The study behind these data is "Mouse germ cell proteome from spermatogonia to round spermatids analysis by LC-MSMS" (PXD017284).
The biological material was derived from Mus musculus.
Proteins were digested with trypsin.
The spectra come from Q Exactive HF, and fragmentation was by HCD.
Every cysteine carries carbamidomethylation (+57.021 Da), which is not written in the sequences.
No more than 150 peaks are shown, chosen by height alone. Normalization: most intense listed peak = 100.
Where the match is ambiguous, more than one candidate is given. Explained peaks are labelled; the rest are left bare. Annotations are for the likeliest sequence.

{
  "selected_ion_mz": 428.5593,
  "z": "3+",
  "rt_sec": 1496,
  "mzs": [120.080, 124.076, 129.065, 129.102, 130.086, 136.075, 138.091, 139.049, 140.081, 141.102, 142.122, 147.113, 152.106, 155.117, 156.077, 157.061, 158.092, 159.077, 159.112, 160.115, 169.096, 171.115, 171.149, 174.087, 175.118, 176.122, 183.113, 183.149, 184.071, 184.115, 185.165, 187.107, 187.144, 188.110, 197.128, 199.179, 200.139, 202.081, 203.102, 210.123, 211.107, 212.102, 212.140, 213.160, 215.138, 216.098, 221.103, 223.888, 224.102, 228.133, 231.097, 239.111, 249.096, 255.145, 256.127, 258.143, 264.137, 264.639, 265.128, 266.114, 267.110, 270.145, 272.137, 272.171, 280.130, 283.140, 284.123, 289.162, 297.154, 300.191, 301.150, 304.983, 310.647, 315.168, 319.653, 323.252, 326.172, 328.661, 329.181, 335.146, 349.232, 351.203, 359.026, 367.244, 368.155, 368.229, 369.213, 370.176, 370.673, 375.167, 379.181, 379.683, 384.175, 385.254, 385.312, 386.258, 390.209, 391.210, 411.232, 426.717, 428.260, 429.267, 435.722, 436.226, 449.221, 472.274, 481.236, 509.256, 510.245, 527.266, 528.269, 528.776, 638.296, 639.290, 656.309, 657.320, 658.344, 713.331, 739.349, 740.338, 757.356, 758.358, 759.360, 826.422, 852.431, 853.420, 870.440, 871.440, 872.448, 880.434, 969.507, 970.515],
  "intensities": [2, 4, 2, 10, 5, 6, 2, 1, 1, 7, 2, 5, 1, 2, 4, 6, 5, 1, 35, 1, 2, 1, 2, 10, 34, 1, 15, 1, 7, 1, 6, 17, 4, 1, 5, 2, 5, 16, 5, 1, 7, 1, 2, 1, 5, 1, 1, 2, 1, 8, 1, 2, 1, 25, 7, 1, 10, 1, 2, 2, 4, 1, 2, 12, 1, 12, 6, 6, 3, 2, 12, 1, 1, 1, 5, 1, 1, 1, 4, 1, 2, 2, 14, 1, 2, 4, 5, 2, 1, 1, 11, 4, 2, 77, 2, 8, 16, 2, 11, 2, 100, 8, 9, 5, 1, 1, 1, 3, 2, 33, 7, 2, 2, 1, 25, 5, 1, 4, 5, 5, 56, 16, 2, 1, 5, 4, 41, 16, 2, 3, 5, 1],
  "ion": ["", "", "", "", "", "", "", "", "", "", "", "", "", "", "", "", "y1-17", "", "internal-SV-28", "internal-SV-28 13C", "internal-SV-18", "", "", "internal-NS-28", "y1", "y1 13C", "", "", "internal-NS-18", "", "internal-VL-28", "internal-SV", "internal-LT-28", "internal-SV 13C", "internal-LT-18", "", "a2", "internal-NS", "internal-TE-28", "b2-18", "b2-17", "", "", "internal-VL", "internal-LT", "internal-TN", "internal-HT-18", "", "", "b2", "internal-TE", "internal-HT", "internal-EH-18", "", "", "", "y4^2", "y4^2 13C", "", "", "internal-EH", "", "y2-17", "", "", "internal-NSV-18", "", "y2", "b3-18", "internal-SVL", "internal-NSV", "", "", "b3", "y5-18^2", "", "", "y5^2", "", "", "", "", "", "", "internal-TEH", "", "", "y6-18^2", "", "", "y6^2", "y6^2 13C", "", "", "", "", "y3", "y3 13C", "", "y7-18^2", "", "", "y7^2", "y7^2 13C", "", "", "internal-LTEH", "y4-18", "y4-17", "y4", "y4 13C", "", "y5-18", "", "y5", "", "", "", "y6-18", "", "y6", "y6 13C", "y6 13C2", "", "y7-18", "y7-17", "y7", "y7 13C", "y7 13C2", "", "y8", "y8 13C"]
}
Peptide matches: {"INSVLTEHTNR": "high"}
Molecular formula: C53H90N18O19; Calculated mass: 1282.6630 Da; Mass error: -5.4 ppm; Cleavages seen: 9 of 10; Protein's organism: Mus musculus; Residues whose order the peaks leave open: I1-N2